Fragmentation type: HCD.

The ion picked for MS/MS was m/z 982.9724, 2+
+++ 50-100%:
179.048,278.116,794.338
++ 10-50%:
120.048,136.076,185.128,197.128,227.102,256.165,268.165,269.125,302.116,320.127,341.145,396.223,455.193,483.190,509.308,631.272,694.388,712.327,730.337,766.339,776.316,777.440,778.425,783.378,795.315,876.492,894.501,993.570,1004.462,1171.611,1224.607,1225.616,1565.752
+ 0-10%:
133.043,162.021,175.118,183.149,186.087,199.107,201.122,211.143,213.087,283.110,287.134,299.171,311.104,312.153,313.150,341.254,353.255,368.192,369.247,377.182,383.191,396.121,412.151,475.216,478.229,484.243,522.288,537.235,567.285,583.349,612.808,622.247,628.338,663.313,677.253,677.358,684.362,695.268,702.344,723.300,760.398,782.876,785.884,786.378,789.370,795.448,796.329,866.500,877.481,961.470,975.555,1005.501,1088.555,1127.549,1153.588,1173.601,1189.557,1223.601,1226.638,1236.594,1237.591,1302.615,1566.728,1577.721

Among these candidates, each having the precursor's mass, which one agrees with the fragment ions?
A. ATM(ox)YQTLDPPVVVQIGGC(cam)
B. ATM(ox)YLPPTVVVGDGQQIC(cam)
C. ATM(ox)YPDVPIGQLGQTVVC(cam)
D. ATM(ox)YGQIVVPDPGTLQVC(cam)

ATM(ox)YPDVPIGQLGQTVVC(cam) (C). The b and y ions that match come to 3 for A, 3 for B, 12 for C and 4 for D.

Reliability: 99%
Ions assigned:
| m/z | ion |
|---|---|
| 179.048 | y1+ |
| 278.116 | y2+ |
| 377.182 | y3+ |
| 478.229 | y4+ |
| 663.313 | y6+ |
| 961.470 | y9+ |
| 1171.611 | y11+ |
| 320.127 | b3+ |
| 483.190 | b4+ |
| 695.268 | b6+ |
| 794.338 | b7+ |
| 1189.557 | b11+ |
| 302.116 | b3-H2O+ |
| 631.272 | b6-CH4SO+ |
| 677.253 | b6-H2O+ |
| 730.337 | b7-CH4SO+ |
| 455.193 | a4+ |
| 766.339 | a7+ |
| 268.165 | int PIG |
| 269.125 | int GQT-H2O |
| 287.134 | int GQT |
| 299.171 | int IGQ |
| 312.153 | int PDV |
| 396.223 | int PIGQ |
| 412.151 | int TM(ox)Y |
| 475.216 | int YPDV |
| 509.308 | int PIGQL |
| 522.288 | int PDVPI |
| 133.043 | immonium C(cam) |
| 136.076 | immonium Y |